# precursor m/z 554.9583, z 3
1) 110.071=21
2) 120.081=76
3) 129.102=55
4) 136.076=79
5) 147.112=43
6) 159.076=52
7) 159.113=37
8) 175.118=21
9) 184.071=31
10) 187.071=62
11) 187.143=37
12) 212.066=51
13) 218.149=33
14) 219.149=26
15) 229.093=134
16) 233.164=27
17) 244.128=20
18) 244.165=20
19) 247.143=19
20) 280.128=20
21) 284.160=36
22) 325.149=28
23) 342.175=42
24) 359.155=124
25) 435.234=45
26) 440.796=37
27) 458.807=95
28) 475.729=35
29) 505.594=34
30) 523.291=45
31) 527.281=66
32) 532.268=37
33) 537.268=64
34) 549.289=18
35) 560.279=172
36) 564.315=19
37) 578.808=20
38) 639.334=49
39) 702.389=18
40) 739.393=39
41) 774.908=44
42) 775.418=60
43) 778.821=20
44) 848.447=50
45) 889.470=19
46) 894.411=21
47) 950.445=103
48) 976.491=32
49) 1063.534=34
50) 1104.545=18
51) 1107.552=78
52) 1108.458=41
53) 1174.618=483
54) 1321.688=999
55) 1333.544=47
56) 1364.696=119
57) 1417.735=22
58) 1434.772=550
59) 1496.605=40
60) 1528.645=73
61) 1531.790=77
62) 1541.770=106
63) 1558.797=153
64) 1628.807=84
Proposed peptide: NNLFERPEGFLQAK
Conf.: confident, 99%
Modified residues: none; Formula: C75H115N21O22; Precursor mass error: +0.3 ppm; Bonds covered: 8 of 13; Protein's organism: Homo sapiens; Residues whose order the peaks leave open: P7-Q12
Fragment ions:
1) 110.071=21 (none)
2) 120.081=76 (imm F)
3) 129.102=55 (y1-H2O)
4) 136.076=79 (none)
5) 147.112=43 (y1)
6) 159.076=52 (int. EG-CO)
7) 159.113=37 (none)
8) 175.118=21 (none)
9) 184.071=31 (none)
10) 187.071=62 (int. EG)
11) 187.143=37 (none)
12) 212.066=51 (b2-NH3)
13) 218.149=33 (y2)
14) 219.149=26 (none)
15) 229.093=134 (b2)
16) 233.164=27 (none)
17) 244.128=20 (none)
18) 244.165=20 (none)
19) 247.143=19 (none)
20) 280.128=20 (none)
21) 284.160=36 (none)
22) 325.149=28 (b3-NH3)
23) 342.175=42 (b3)
24) 359.155=124 (none)
25) 435.234=45 (none)
26) 440.796=37 (none)
27) 458.807=95 (none)
28) 475.729=35 (none)
29) 505.594=34 (none)
30) 523.291=45 (y9 2+)
31) 527.281=66 (none)
32) 532.268=37 (none)
33) 537.268=64 (none)
34) 549.289=18 (none)
35) 560.279=172 (none)
36) 564.315=19 (none)
37) 578.808=20 (y10-H2O 2+)
38) 639.334=49 (none)
39) 702.389=18 (none)
40) 739.393=39 (none)
41) 774.908=44 (y13 2+)
42) 775.418=60 (none)
43) 778.821=20 (none)
44) 848.447=50 (none)
45) 889.470=19 (y8)
46) 894.411=21 (none)
47) 950.445=103 (none)
48) 976.491=32 (none)
49) 1063.534=34 (none)
50) 1104.545=18 (none)
51) 1107.552=78 (none)
52) 1108.458=41 (none)
53) 1174.618=483 (y10)
54) 1321.688=999 (y11)
55) 1333.544=47 (none)
56) 1364.696=119 (none)
57) 1417.735=22 (y12-NH3)
58) 1434.772=550 (y12)
59) 1496.605=40 (none)
60) 1528.645=73 (none)
61) 1531.790=77 (y13-NH3)
62) 1541.770=106 (none)
63) 1558.797=153 (none)
64) 1628.807=84 (none)

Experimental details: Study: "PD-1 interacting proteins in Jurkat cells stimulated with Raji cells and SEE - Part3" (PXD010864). The sample was prepared from Homo sapiens. The sample: strain: Jurkat T cells with Raji B cells; material: cell lysate; extract: Strep-Tactin affinity purification of PD-1 complexes. Digestion was done with trypsin. The experiment used Orbitrap Fusion Lumos as its mass spectrometer. Fragment peaks have been charge-reduced to 1+ wherever their charge could be determined.